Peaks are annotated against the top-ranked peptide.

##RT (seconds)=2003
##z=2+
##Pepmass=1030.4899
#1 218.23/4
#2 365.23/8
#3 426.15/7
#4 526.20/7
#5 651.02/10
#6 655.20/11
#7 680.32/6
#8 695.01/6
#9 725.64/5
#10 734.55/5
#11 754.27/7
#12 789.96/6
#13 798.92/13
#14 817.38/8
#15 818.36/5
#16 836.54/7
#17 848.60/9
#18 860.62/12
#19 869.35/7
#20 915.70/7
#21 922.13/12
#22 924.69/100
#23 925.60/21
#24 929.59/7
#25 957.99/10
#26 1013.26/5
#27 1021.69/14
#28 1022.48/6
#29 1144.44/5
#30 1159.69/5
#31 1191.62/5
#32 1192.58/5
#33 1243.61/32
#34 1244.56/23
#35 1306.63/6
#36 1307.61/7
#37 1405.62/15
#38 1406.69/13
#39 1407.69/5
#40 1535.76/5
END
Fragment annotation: 218.23 = y2+, 365.23 = y3+, 680.32 = y6+, 817.38 = y7+, 1191.62 = y10+, 1306.63 = y11+, 1405.62 = y12+, 836.54 = y14++, 929.59 = y16++, 526.20 = b5+, 655.20 = b6+, 754.27 = b7+, 869.35 = b8+, 1144.44 = b10+, 1243.61 = b11+, 798.92 = b14++, 848.60 = b15++, 922.13 = b16++, 1021.69 = prec-H2O++, 818.36 = y7+ 13C, 1244.56 = b11+ 13C, 1406.69 = y12+ 13C
ID: TTGEHEVS[Formyl]FQVHSEVFAK (probable, 90%)
Mods: formylation on S8; Molecular formula: C91H134N24O31; Explained intensity: 50%; Cleavages seen: 12 of 17; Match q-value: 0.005; Neutral mass: 2058.965 Da

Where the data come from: Digest: trypsin. Fragmentation by HCD; spectra measured on Orbitrap Fusion. Fragments were measured at unit resolution, so match them within 0.5 m/z.